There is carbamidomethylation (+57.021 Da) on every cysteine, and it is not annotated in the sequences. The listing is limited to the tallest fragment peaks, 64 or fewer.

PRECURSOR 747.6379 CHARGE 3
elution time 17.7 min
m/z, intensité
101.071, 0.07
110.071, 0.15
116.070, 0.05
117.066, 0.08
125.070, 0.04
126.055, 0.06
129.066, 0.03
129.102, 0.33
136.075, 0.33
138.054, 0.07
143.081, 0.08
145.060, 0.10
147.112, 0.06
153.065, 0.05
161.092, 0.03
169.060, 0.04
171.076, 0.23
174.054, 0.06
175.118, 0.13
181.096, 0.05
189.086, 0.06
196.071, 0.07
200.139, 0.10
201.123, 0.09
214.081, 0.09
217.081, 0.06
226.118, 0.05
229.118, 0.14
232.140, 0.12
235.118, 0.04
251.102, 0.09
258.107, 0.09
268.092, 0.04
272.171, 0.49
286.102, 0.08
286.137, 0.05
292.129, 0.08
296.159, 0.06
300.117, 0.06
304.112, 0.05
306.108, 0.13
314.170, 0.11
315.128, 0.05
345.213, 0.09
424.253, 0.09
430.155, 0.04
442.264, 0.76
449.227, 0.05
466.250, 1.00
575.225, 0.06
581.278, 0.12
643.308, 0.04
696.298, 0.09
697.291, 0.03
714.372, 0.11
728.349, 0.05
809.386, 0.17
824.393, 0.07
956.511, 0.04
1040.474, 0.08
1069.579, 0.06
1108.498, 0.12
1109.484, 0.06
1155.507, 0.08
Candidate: GSSTDYQESMDTDKDDPHGR
Confidence: probable
Other possibilities: n/a
Elemental formula: C88H133N27O40S; Monoisotopic mass: 2239.8924 Da; Precursor error: -0.2 ppm; Intensity explained: 37%; Backbone bonds with an ion: 9 of 19; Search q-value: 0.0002; From protein: Basic helix-loop-helix ARNT-like protein 1 (BMAL1, O00327); Position in protein: 41-60; Organism: Homo sapiens; Measured neutral mass: 2239.892 Da; Residues the ladder does not order: G1-S2, S3-M10, T12-D13, P17-H18
Fragment matches: imm(Q) (101.071), imm(H) (110.071), a2 (117.066), imm(Y) (136.075), b2 (145.060), y1 (175.118), b3-18 (214.081), y2 (232.140), internal STD-18 (286.102), internal STD (304.112), b4-18 (315.128), b5-18 (430.155), y4-17 (449.227), y4 (466.250), y5 (581.278), y6 (696.298), y7 (824.393), y9 (1040.474), y10 (1155.507)

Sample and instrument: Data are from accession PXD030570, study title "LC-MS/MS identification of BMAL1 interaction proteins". The biological material was derived from Homo sapiens. Pull-down proteins separated by gel; bands excised and in-gel digested; nanoLC (Easy nLC 1000) coupled to Q Exactive, data-dependent acquisition, MS1 resolution 70,000, m/z 300–1600. Proteolysis was carried out with trypsin. MS instrument: Q Exactive | fragmentation: HCD.